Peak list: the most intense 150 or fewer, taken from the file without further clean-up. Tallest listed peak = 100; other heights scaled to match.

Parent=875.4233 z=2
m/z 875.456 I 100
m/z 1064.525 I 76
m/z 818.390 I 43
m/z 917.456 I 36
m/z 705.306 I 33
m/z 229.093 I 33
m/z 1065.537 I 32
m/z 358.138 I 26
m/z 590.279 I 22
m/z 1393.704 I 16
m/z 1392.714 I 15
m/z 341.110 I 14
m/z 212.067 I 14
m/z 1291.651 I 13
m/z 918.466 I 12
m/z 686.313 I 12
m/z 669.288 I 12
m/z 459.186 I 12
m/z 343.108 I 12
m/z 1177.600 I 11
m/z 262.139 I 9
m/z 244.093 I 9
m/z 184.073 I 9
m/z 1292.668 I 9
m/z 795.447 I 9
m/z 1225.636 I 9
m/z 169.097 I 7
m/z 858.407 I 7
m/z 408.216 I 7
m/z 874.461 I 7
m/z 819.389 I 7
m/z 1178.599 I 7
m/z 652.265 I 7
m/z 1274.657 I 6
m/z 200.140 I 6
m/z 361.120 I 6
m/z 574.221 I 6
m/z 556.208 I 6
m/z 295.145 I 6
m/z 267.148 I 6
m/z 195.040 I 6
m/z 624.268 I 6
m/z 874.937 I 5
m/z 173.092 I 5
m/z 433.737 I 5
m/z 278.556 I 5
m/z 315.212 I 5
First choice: NNETNIFVLDNDVDK (prob. 99%)
PTMs: none
Calculated monoisotopic mass: 1748.8217 Da
Backbone bonds with an ion: 10 of 14
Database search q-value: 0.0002
Neutral mass: 1748.832 Da
Fragment matches: b2-NH3 212.067, b2 229.093, int(NE) 244.093, y2 262.139, b3-NH3 341.110, b3 358.138, b4 459.186, b5-NH3 556.208, y5 590.279, b6-NH3 669.288, b6 686.313, y6 705.306, y7 818.390, y7 iso1 819.389, y8 917.456, y8 iso1 918.466, y9 1064.525, y9 iso1 1065.537, y10 1177.600, y10 iso1 1178.599, y11 1291.651, y12 1392.714

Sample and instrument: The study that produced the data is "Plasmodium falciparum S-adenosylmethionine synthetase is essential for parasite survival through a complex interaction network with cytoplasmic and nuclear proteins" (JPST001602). The sample: organism: Plasmodium falciparum; strain: NF54; extract: streptavidin pull-down of biotinylated proteins; method: nanoLC-MS/MS Orbitrap Exploris 480 DDA positive mode. The sample was digested using trypsin. Peptides were fragmented with HCD.